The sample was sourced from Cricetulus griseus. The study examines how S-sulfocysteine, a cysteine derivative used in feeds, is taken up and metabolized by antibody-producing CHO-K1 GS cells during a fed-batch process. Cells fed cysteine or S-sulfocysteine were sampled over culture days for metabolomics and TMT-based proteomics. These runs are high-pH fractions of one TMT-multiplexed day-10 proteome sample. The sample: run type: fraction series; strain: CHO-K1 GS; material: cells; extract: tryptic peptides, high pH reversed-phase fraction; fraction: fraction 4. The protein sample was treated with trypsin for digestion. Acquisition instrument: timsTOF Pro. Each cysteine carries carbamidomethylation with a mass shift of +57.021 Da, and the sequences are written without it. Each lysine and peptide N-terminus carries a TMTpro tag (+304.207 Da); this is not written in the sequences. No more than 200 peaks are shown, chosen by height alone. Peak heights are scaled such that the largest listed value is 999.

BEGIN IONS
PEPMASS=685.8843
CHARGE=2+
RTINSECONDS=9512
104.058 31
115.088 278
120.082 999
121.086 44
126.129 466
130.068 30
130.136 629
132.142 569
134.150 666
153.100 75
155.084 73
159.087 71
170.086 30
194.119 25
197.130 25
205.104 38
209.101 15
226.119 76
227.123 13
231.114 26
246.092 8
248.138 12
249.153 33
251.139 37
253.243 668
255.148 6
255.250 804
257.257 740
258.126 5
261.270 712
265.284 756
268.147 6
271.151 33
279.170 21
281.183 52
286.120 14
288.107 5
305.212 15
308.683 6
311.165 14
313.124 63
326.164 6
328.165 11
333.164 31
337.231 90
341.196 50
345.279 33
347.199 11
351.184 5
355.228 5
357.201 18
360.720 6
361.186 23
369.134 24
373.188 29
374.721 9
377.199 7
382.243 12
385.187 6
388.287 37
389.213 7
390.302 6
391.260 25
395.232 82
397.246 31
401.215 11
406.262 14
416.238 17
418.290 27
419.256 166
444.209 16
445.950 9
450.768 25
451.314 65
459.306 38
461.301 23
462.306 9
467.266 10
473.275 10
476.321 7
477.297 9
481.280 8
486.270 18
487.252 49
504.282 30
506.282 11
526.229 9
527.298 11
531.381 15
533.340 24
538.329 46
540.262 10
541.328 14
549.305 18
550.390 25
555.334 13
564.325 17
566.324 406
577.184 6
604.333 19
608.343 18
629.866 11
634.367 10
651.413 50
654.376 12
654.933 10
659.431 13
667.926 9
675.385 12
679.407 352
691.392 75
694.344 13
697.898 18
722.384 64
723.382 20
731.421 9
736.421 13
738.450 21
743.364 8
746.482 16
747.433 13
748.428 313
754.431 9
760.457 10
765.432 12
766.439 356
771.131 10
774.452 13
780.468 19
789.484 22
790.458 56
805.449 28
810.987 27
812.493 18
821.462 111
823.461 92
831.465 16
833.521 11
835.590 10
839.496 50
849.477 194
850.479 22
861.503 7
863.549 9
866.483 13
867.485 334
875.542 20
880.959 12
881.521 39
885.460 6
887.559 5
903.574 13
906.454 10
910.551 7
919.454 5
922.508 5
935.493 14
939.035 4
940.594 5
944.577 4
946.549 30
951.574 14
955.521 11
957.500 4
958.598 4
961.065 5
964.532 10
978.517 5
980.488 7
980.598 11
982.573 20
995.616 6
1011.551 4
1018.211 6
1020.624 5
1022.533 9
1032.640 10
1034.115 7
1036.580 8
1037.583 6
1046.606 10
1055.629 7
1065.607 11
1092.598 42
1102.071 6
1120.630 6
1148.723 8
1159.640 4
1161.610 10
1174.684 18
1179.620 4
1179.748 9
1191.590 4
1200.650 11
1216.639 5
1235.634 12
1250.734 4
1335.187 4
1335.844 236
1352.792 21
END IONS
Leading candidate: NFLSTPQFL
Assignment confidence: 98%
Modifications: only the fixed ones
Mass error: -1.9 ppm
Explained intensity: 45%
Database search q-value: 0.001
From protein: Derlin (LOC103161457, A0A8C2QG81)
Observed mass: 1369.754 Da
Specificity: one end was not made by the enzyme
Matched peaks: 120.082 imm(F), 134.150 reporter ion, 130.136 reporter ion, 132.142 reporter ion, 126.129 reporter ion, 566.324 b2, 766.439 b4, 679.407 b3, 867.485 b5, 748.428 b4-18, 849.477 b5-18, 419.256 b1, 651.413 a3, 839.496 a5, 487.252 y4-17, 538.329 a2, 121.086 imm(F) M+1, 1092.598 b7, 504.282 y4, 373.188 internal-PQF, 805.449 y7, 391.260 a1, 850.479 b5-18 M+1, 738.450 a4, 279.170 y2, 486.270 y4-18, 305.212 tag ion, 935.493 y8-17, 964.532 b6